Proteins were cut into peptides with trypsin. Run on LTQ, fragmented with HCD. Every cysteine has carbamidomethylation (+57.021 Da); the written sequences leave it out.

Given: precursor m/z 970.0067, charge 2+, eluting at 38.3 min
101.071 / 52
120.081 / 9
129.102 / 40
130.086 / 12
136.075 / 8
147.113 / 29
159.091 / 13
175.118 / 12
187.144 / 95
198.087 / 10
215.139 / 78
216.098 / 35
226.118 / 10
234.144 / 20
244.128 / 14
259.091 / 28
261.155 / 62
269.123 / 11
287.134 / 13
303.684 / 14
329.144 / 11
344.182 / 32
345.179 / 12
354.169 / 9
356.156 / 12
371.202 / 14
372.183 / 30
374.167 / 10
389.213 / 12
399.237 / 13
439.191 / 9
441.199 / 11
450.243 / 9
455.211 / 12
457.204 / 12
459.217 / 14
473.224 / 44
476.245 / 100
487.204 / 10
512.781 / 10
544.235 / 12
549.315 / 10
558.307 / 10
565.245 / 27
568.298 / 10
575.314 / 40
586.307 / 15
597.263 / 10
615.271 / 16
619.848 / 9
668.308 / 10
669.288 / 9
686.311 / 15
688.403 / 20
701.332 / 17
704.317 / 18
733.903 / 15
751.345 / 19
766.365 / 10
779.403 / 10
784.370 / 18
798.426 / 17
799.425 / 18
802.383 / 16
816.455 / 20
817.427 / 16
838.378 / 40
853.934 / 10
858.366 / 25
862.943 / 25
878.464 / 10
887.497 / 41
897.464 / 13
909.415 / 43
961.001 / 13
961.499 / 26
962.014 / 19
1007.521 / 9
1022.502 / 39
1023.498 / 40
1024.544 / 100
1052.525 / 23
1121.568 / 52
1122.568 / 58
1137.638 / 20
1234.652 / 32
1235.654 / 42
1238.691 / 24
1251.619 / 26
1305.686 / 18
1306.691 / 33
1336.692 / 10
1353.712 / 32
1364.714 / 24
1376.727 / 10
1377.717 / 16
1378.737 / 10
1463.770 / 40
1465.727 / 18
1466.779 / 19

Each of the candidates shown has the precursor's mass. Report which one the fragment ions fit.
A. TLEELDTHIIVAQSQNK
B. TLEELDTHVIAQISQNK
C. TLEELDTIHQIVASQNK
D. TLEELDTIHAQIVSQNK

Answer: D
Tally of matched b and y ions: 21 for A, 19 for B, 23 for C and 27 for D.

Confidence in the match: secure, 99%
Fragment ions:
  1024.544 y9
  476.245 y4
  187.144 a2
  215.139 b2
  261.155 y2
  101.071 Imm-Q
  473.224 b4
  887.497 y8
  1463.770 b13
  129.102 y1-18
  575.314 y5
  216.098 internal-SQ
  1353.712 y12
  344.182 b3
  372.183 y3-17
  147.113 y1
  259.091 internal-EE
  961.499 parent-17^2
  1251.619 b11
  862.943 y15^2
  1238.691 y11
  1364.714 b12
  1052.525 b9
  688.403 y6
  1137.638 y10
  816.455 y7
  799.425 y7-17
  784.370 b7-18
  798.426 y14^2
  701.332 b6
  802.383 b7
  733.903 y13^2
  586.307 b5
  459.217 y4-17
  244.128 y2-17
  371.202 y3-18
  897.464 b8-18
  961.001 parent-18^2
  389.213 y3
  130.086 y1-17
  455.211 b4-18
  487.204 internal-EELD
  512.781 y9^2
  568.298 b5-18
  853.934 y15-18^2
  1336.692 y12-17
  198.087 internal-SQ-18
  450.243 internal-IHAQ
  619.848 y11^2
  1007.521 y9-17